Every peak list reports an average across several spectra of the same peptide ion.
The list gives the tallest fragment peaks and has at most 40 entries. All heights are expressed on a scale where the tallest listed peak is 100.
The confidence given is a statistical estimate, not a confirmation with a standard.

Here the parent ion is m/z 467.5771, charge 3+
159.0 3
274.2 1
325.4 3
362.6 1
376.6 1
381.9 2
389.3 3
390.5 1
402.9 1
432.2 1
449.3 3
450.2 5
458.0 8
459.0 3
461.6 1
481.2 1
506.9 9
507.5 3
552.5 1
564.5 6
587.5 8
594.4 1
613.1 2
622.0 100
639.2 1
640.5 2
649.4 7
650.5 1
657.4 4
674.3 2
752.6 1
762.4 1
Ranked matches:
* SADDLHLPYITR (confident)
Molecular formula: C62H97N17O20
Explained intensity: 74%
Protein match: E3 ubiquitin-protein ligase ptr1 (ptr1, O13834)
Residues: 1116-1127
Species: Schizosaccharomyces pombe
Fragment ions: 159.0 [b2], 325.4 [y5 2+], 450.2 [y7 2+], 506.9 [b9 2+ or y8 2+], 564.5 [y9 2+], 613.1 [y10-H2O 2+], 622.0 [y10 2+], 649.4 [y5], 650.5 [y5 isotope], 657.4 [y11 2+]

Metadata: The sample derives from Schizosaccharomyces pombe. Fragmentation technique: CID. MS2 resolution: low (0.5 m/z tolerance).